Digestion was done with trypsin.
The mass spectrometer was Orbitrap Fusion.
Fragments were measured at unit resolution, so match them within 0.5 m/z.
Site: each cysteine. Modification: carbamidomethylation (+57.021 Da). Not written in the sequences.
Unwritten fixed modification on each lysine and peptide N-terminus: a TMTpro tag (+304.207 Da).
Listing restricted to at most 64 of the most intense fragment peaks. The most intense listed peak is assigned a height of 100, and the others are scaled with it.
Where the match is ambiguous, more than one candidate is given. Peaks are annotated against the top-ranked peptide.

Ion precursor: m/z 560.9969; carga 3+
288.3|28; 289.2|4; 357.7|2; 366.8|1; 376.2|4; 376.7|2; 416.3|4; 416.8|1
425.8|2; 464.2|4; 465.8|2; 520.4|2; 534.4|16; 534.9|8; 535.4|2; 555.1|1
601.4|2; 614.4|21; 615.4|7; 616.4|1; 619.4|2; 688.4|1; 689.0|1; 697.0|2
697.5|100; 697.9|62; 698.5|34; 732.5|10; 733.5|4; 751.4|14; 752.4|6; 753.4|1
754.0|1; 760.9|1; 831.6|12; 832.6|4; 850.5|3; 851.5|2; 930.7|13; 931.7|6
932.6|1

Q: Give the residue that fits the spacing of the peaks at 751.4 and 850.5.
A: The spacing comes out at 99.1. That corresponds to valine (V), residue mass 99.1.

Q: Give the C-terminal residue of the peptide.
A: Arginine, i.e. R.

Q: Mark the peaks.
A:
697.5  b11^2+
288.3  y2
614.4  y6
534.4  b7^2+
751.4  y7
930.7  b6
831.6  b5
732.5  b4
615.4  y6 isotope
931.7  b6 isotope
752.4  y7 isotope
832.6  b5 isotope
376.2  y7^2+
733.5  b4 isotope
850.5  y8
601.4  b3-18
619.4  b3
425.8  y8^2+
851.5  y8 isotope

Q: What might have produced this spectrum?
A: NLSLVVHGPGDLR
Posterior probability: 99%